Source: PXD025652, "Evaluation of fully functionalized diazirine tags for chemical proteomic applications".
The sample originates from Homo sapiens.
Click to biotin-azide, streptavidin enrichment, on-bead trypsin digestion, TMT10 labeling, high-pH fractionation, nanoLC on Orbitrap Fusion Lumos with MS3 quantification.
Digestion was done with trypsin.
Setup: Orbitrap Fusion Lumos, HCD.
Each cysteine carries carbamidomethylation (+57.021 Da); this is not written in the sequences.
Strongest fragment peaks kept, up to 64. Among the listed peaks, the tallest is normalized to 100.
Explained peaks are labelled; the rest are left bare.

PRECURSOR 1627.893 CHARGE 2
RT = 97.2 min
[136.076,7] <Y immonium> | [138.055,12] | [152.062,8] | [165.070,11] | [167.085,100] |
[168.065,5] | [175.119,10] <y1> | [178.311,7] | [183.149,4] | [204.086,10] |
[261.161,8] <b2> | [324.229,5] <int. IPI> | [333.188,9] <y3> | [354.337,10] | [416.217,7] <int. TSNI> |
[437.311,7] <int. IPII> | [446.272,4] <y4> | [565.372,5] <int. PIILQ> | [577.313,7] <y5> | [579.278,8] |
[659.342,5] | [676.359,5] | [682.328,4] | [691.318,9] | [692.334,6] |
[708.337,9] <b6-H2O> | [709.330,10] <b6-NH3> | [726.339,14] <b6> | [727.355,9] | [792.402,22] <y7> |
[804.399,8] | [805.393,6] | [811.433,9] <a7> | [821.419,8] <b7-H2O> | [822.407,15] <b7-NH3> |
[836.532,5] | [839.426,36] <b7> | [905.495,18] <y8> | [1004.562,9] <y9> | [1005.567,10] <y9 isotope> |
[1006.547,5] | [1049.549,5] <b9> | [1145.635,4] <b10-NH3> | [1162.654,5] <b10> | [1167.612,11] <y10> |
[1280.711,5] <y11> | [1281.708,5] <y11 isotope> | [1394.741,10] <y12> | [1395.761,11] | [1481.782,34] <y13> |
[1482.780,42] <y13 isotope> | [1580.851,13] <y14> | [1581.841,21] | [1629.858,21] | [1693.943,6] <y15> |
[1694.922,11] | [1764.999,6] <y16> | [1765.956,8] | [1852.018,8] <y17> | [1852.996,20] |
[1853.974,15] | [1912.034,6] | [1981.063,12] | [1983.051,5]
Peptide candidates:
1) LFYTSNIPIILQSALVSNLYVISQMLSAR	99%
Mods: none | Monoisotopic mass: 3253.7785 Da | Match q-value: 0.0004 | Order not shown by the fragments: L1-F2, Y3-N6, P8-I9, L11-Q12, S23-Q24, S27-A28